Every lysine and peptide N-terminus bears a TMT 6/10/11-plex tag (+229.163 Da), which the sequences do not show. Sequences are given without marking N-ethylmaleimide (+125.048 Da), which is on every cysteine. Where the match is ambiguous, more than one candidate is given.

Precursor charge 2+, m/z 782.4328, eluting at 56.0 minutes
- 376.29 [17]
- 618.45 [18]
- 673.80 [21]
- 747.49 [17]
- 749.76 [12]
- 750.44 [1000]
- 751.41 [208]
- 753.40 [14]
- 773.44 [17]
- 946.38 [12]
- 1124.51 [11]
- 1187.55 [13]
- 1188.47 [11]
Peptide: M[+15.9949]CLVEIEK
Match confidence: highly likely
Other possibilities: -
Error: +3.6 ppm
Share of listed intensity explained: 3%
Bond coverage: 2 of 7
From protein: NADH-ubiquinone oxidoreductase 75 kDa subunit, mitochondrial (Ndufs1, Q91VD9)
Location: 77-84
Order not shown by the fragments: M1-E5, I6-E7
Fragment ions: y1 +K (376.29) | y3 +IE (618.45) | b5 (946.38)

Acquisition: The biological source of the sample is Mus musculus. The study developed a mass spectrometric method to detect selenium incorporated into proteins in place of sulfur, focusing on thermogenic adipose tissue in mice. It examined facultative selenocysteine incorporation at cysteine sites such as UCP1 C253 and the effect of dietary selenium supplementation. The protease here was trypsin. Recorded with CID fragmentation (instrument: LTQ Orbitrap Velos). The fragment scans are low resolution (about ±0.5 m/z).